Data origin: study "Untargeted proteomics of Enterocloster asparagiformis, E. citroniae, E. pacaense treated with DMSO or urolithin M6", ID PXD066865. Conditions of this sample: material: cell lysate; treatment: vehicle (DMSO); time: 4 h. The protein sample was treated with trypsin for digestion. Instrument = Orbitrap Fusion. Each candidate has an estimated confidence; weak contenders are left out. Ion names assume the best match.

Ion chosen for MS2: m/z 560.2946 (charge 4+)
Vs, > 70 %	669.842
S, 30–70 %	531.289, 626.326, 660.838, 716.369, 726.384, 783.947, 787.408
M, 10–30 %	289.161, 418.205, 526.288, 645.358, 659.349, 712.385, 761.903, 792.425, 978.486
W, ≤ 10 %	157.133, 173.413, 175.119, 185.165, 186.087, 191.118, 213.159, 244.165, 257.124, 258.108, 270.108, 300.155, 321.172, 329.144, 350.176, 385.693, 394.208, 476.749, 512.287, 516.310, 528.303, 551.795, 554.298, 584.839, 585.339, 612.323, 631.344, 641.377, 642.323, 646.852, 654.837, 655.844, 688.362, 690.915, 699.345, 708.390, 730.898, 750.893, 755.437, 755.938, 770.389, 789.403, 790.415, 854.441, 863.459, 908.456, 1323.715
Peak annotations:
175.119	y1
185.165	int. LV-28
186.087	int. GQ
213.159	int. LV
257.124	int. AGQ
289.161	y2
300.155	int. VAE
321.172	y5-18(2+)
350.176	y6-17(2+)
385.693	y7-17(2+)
394.208	y7(2+)
418.205	y3
476.749	b8(2+)
526.288	b9(2+)
531.289	y4
626.326	b11(2+)
642.323	y5-17
659.349	y5
660.838	b12-18(2+)
669.842	b12(2+)
699.345	y6-17
716.369	y6
726.384	b13(2+)
761.903	b14(2+)
770.389	y7-17
787.408	y7
790.415	b15(2+)
854.441	b16(2+)
Ranking:
* RPDRDAQLVAESIAGQLENR, 99%
PTMs: none
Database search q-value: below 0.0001
Protein match: Small ribosomal subunit protein uS3 (rpsC, A0A3E2V8G9)
Position in protein: 107-126
Species: Enterocloster citroniae
Residues the ladder does not order: R1-L8, A10-E11